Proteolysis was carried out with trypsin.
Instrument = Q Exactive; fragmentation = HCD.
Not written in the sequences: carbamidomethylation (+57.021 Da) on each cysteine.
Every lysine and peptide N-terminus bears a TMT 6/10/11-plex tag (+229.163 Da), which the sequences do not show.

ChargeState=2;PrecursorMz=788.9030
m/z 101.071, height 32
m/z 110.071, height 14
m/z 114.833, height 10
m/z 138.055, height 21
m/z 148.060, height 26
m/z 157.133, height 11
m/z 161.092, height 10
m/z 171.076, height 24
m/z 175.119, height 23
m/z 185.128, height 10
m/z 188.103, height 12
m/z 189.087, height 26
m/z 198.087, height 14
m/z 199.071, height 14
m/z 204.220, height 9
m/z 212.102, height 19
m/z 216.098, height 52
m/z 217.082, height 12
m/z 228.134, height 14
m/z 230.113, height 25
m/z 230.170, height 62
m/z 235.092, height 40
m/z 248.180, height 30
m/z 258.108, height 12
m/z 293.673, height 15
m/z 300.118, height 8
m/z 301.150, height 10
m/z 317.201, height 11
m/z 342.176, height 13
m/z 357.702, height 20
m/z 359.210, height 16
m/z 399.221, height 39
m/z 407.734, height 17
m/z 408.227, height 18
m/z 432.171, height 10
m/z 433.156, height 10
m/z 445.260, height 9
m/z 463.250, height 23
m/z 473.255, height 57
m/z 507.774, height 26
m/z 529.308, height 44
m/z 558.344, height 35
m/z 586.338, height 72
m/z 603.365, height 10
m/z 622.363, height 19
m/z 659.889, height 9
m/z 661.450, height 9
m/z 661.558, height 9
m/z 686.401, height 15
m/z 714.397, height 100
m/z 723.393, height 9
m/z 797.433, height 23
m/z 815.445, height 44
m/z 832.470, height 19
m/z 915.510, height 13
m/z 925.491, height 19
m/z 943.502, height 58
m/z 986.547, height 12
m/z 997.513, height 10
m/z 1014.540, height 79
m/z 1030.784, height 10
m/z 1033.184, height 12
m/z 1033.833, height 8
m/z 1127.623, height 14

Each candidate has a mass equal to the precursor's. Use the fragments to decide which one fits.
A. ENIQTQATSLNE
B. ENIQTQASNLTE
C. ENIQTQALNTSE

C - ENIQTQALNTSE. Matching the b and y ions to the spectrum gives 8 for A, 8 for B and 10 for C.

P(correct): 99%
Peaks accounted for:
m/z 148.060: y1 +E
m/z 235.092: y2 +S
m/z 359.210: b1 +E
m/z 473.255: b2 +N
m/z 586.338: b3 +I
m/z 714.397: b4 +Q
m/z 815.445: b5 +T
m/z 943.502: b6 +Q
m/z 1014.540: b7 +A
m/z 1127.623: b8 +L
m/z 217.082: y2-H2O
m/z 432.171: y4-H2O
m/z 433.156: y4-NH3
m/z 797.433: b5-H2O
m/z 925.491: b6-H2O
m/z 997.513: b7-NH3
m/z 445.260: a2
m/z 558.344: a3
m/z 686.401: a4
m/z 915.510: a6
m/z 986.547: a7
m/z 157.133: internal AL-CO
m/z 161.092: internal TS-CO
m/z 171.076: internal TS-H2O
m/z 185.128: internal AL
m/z 188.103: internal NT-CO
m/z 189.087: internal TS
m/z 198.087: internal NT-H2O
m/z 212.102: internal QT-H2O
m/z 216.098: internal NT
m/z 228.134: internal NI
m/z 230.113: internal QT
m/z 301.150: internal TQA
m/z 101.071: Imm-Q
m/z 230.170: intact tag